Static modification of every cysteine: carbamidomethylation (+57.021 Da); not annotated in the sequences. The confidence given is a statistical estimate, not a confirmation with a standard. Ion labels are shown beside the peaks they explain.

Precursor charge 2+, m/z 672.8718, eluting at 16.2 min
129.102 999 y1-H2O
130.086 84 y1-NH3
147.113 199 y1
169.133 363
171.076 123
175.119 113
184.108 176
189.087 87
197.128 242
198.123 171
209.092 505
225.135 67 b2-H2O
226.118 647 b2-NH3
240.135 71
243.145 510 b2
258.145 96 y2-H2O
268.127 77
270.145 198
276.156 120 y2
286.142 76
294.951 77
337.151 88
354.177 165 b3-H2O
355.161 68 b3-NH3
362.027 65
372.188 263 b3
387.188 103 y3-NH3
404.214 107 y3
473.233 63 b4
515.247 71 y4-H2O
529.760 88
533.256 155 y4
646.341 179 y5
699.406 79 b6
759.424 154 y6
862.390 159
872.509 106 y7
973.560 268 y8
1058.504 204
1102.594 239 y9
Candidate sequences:
* NKETLIIEQEK	confident, 99%
PTMs: none
Cleavages seen: 9 of 10
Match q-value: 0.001
Neutral mass: 1343.729 Da
Order not shown by the fragments: N1-K2

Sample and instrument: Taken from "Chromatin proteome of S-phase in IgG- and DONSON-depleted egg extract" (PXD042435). Sample: Xenopus laevis. The proteins underwent trypsin digestion. Acquired on Orbitrap Fusion Lumos.